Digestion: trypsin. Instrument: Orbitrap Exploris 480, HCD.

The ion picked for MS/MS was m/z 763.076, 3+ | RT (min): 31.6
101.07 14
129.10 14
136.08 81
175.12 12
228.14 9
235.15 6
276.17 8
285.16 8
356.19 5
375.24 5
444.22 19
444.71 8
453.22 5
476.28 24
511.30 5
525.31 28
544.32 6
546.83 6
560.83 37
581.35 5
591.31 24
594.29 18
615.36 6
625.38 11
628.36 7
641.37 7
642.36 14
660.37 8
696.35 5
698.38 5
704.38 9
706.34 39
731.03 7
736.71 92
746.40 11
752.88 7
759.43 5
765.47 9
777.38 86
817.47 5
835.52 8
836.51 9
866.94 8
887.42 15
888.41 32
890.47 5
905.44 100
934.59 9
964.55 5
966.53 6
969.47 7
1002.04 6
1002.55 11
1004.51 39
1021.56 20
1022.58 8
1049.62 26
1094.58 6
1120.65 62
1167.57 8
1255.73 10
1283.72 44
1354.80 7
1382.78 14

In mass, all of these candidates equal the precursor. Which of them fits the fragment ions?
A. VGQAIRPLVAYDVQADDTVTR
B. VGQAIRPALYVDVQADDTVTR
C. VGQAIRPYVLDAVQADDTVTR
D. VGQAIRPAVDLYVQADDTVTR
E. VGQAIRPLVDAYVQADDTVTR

Option E. b and y ions matched in the spectrum: 21 for A, 19 for B, 19 for C, 22 for D and 24 for E.

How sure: firm, 99%
Ion assignments:
175.12 y1
276.17 y2
375.24 y3
591.31 y5
706.34 y6
777.38 y7
905.44 y8
453.22 y8^2+
1004.51 y9
1167.57 y10
1002.04 y18^2+
1094.58 y20^2+
285.16 b3
356.19 b4
625.38 b6
835.52 b8
934.59 b9
1049.62 b10
525.31 b10^2+
1120.65 b11
560.83 b11^2+
1283.72 b12
642.36 b12^2+
1382.78 b13
887.42 y8-H2O
888.41 y8-NH3
444.22 y8-H2O^2+
444.71 y8-NH3^2+
129.10 a2
1255.73 a12
1354.80 a13
228.14 int. VQ
101.07 Imm-Q
136.08 Imm-Y